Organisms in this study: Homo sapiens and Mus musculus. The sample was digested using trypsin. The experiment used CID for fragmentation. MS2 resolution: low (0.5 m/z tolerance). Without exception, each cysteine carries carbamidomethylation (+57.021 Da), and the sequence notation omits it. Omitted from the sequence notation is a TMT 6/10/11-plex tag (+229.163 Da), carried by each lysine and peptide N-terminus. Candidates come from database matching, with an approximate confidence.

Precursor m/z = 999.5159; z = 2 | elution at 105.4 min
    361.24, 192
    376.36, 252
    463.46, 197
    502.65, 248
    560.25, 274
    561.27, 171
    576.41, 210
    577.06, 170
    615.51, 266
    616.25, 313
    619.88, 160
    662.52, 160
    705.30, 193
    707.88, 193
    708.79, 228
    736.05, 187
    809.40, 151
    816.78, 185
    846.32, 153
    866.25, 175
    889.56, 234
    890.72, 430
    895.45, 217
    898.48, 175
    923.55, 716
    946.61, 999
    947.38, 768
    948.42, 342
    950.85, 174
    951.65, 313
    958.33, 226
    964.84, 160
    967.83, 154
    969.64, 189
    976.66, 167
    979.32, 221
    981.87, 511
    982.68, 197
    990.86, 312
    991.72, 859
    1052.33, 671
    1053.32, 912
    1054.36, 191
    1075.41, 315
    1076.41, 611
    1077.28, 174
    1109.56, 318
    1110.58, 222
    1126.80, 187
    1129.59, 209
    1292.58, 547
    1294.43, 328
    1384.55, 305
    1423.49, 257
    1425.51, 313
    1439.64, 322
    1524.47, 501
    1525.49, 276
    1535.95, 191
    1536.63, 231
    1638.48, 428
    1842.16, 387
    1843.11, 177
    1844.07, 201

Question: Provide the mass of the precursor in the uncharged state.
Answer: The calculation (m/z − 1.00728) × 2 returns 1997.017 Da.

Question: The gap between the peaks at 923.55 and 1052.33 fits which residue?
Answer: The distance between the peaks is 128.78, which fits the residue mass of glutamate (E), 129.04.

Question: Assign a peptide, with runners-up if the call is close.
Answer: MAQFSEEGPSELSK (prob. 0.99)

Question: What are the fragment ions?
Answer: 376.36 -> y1; 463.46 -> y2; 576.41 -> y3; 705.30 -> y4; 889.56 -> y6; 946.61 -> y7; 1075.41 -> y8; 361.24 -> b1; 560.25 -> b3; 923.55 -> b6; 1052.33 -> b7; 1109.56 -> b8; 1535.95 -> b12; 895.45 -> a6; 990.86 -> prec-18^2; 1110.58 -> b8+i